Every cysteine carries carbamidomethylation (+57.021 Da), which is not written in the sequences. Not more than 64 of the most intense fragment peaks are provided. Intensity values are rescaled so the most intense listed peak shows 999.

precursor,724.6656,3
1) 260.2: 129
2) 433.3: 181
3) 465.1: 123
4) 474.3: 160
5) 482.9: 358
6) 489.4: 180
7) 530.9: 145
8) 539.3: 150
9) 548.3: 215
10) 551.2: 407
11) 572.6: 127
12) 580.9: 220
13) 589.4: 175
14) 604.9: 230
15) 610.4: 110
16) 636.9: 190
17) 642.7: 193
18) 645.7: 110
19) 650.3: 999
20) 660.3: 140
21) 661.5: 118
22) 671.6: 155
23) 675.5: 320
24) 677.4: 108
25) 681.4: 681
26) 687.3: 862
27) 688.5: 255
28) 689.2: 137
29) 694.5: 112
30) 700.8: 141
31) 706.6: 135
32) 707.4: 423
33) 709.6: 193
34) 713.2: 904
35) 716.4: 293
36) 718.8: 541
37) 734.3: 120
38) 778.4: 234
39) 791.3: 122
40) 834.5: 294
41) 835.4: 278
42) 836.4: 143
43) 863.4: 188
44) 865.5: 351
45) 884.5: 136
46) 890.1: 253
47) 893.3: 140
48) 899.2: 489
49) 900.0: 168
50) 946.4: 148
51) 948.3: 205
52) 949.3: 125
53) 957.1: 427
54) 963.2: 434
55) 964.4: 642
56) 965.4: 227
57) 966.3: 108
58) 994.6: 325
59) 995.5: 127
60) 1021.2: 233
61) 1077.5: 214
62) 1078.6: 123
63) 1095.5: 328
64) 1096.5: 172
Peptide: CSKESNEELTESCETKKL (99%)
Elemental formula: C86H146N24O37S2
Theoretical neutral mass: 2170.9722 Da
Precursor error: +1.3 ppm
Share of listed intensity explained: 43%
Bond coverage: 12 of 17
Source protein: Kininogen-1 (KNG1, P01042)
Residues: 328-345
Neutral mass: 2170.975 Da
Termini: one end was not made by the enzyme
Fragment assignments: 260.2 (y2), 489.4 (y4), 778.4 (y6), 865.5 (y7), 433.3 (y7++), 994.6 (y8), 1095.5 (y9), 548.3 (y9++), 604.9 (y10++), 734.3 (y12++), 834.5 (y14++), 899.2 (y15++), 963.2 (y16++), 964.4 (b8), 482.9 (b8++), 1077.5 (b9), 957.1 (b16++), 1021.2 (b17++), 946.4 (b8-H2O), 580.9 (b10-H2O++), 539.3 (b9++ or y9-H2O++), 718.8 (precursor-H2O+++), 965.4 (b8 isotope), 995.5 (y8 isotope), 1078.6 (b9 isotope), 1096.5 (y9 isotope)

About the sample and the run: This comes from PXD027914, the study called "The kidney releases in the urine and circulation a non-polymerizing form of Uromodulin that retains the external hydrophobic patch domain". Source organism: Homo sapiens. Sample conditions: method: Orbitrap Fusion Lumos, chymotrypsin digest, CID. The digestion used chymotrypsin. Fragmentation was done with CID. Fragments were measured at unit resolution, so match them within 0.5 m/z.